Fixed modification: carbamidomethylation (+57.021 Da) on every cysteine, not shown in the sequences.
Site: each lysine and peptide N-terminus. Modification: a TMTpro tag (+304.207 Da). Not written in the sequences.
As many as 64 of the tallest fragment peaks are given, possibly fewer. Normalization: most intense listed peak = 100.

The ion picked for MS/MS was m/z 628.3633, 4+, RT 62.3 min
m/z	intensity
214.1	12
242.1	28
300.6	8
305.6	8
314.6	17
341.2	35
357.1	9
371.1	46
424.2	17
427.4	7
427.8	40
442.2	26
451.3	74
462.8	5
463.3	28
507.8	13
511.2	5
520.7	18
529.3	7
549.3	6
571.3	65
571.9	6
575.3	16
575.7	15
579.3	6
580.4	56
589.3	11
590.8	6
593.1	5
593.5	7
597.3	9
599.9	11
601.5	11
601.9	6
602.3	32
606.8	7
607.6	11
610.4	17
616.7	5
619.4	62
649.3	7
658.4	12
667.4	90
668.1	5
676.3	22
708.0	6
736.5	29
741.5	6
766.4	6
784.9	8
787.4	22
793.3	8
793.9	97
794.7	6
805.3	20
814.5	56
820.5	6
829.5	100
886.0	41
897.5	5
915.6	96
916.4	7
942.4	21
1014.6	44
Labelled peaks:
ion	m/z
y1 +K	451.3
y2 +E	580.4
y4 +SV	766.4
y8++	599.9
y10++ +DT	708.0
y11++ +G	736.5
y12++ +N	793.3
y15++ +ILA	942.4
b1 +H	442.2
b2 +S	529.3
b3++ +V	314.6
b4 +I	741.5
b4++	371.1
b5++ +L	427.8
b6++ +A	463.3
b7++ +N	520.7
b3-H2O	610.4
b9-H2O++	597.3
b13-H2O++	814.5
a6	897.5
Putative IDs:
1. HSVILANGDTVHPVSVEK: 0.99
Modifications: only the fixed ones | Formula: C99[13C]14H186N26[15N]4O33 | Error: +3.6 ppm | Share of listed intensity explained: 33% | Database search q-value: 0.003 | Measured neutral mass: 2509.424 Da

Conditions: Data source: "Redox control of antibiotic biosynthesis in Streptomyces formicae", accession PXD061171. In terms of species, the sample is from Streptomyces formicae. The sample: material: whole-cell biomass; medium: SFM agar; time: 5 days growth. The peptides come from proteins digested with trypsin. Fragmentation by CID; spectra measured on Orbitrap Eclipse. Expect fragment mass errors of up to 0.5 m/z.